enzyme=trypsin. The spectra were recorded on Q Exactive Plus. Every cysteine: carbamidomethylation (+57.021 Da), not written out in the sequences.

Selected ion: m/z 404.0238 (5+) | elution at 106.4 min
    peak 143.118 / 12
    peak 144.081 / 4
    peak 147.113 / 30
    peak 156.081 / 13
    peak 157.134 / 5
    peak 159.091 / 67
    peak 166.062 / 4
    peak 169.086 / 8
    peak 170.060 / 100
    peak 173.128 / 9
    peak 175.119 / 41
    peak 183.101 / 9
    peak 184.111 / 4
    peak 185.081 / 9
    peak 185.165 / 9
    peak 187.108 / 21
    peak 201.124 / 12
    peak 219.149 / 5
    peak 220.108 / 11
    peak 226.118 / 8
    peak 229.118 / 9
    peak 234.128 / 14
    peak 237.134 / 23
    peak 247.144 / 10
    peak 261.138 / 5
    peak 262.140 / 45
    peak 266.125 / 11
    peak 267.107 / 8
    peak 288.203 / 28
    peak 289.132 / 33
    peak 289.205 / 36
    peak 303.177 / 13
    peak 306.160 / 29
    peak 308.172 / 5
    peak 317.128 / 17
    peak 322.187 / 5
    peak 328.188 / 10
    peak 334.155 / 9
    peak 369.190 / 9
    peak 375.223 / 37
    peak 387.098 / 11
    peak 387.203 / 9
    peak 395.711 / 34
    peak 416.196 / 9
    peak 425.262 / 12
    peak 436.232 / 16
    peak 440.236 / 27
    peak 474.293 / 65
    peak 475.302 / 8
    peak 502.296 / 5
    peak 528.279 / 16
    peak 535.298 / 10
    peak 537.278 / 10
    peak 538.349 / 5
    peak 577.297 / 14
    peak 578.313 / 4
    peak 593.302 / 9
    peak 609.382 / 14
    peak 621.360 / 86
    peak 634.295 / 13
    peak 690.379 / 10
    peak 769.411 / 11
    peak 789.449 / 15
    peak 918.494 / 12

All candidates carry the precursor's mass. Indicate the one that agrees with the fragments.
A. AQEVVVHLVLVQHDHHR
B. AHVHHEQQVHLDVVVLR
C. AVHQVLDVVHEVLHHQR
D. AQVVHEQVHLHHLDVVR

C: AVHQVLDVVHEVLHHQR.

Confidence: 99%
Matched peaks: a2 at 143.118, y1 at 175.119, y2 at 303.177, b3 at 308.172, b4 at 436.232, y3 at 440.236, y8++ at 528.279, b5 at 535.298, y4 at 577.297, y5 at 690.379, y6 at 789.449, y7 at 918.494